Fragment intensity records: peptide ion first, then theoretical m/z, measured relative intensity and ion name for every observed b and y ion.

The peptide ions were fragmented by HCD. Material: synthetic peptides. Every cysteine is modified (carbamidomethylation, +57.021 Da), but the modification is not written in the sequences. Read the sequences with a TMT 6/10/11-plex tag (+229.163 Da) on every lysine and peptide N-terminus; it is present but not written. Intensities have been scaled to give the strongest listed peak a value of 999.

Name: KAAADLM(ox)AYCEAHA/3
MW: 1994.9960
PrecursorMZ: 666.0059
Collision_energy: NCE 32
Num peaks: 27
227.114 999 y2
294.218 60 b1^2+
298.151 230 y3
329.736 80 b2^2+
365.255 150 b3^2+
400.773 90 b4^2+
427.194 50 y4
458.287 949 b5^2+
514.829 370 b6^2+
587.224 50 y5
587.428 30 b1
588.347 400 b7^2+
623.865 500 b8^2+
658.465 20 b2
705.397 180 b9^2+
729.502 20 b3
750.288 30 y6
785.412 70 b10^2+
800.539 20 b4
821.325 30 y7
849.933 120 b11^2+
885.452 70 b12^2+
915.566 60 b5
1028.651 30 b6
1081.444 10 y9
1175.686 20 b7
1246.723 10 b8

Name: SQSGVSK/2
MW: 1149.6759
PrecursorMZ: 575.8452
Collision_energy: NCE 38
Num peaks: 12
317.202 999 b1
376.276 949 y1
445.261 789 b2
463.308 809 y2
532.293 619 b3
562.376 270 y3
589.314 460 b4
619.398 430 y4
688.383 679 b5
706.430 879 y5
775.415 310 b6
834.488 400 y6

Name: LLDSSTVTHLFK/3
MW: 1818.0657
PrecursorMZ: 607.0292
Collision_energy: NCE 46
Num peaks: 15
343.254 410 b1
376.276 609 y1
387.247 40 y4^2+
456.338 270 b2
523.344 999 y2
571.365 759 b3
592.330 10 b9^2+
636.428 579 y3
658.397 290 b4
745.429 370 b5
773.487 100 y4
846.477 410 b6
874.535 50 y5
945.545 110 b7
1046.593 60 b8

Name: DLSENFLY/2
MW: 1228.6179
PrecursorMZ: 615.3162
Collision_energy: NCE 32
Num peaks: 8
182.081 90 y1
295.165 90 y2
458.281 50 b2
545.313 90 b3
674.356 190 b4
788.399 999 b5
935.467 649 b6
1048.551 50 b7

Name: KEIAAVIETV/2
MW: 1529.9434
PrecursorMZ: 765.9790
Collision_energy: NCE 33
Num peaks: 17
118.086 30 y1
219.134 120 y2
348.177 20 y3
461.261 10 y4
486.318 470 b5^2+
535.852 999 b6^2+
587.428 10 b1
592.394 599 b7^2+
656.916 779 b8^2+
707.440 220 b9^2+
716.471 40 b2
829.555 20 b3
900.592 40 b4
971.629 90 b5
1070.697 140 b6
1183.781 60 b7
1312.824 40 b8